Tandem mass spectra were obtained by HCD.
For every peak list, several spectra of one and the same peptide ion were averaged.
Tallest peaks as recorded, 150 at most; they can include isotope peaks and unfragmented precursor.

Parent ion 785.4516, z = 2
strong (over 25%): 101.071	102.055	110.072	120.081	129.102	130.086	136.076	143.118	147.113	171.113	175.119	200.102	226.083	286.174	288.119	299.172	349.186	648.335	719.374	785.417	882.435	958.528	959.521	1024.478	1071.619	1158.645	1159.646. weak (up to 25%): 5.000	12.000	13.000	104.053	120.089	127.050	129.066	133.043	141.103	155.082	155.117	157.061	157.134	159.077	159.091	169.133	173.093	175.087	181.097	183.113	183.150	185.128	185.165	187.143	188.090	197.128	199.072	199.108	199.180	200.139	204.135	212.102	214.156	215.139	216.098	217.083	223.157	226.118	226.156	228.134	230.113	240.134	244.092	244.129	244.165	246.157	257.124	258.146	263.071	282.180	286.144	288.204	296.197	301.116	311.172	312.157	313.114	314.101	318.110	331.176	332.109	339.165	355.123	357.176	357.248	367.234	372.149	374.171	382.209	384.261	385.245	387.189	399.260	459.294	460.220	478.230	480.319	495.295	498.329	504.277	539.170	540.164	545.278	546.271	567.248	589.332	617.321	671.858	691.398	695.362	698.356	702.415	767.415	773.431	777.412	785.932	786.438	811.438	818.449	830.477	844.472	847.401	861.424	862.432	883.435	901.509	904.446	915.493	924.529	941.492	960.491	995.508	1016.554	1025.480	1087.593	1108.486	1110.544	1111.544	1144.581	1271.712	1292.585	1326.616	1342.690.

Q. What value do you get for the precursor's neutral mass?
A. First m/z − 1.00728, then × 2: 1568.889 Da.

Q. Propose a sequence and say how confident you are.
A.
1) VAQISLGAQLNQTVK (near certain, 99%)

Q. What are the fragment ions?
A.
147.113	y1
589.332	y5
702.415	y6
830.477	y7
901.509	y8
958.528	y9
1071.619	y10
1158.645	y11
171.113	b2
299.172	b3
129.102	y1-H2O
130.086	y1-NH3
941.492	y9-NH3
691.398	y13-H2O^2+
143.118	a2
240.134	internal SLG-H2O
257.124	internal GAQ
258.146	internal SLG
101.071	imm(Q)
959.521	y9 iso1
1159.646	y11 iso1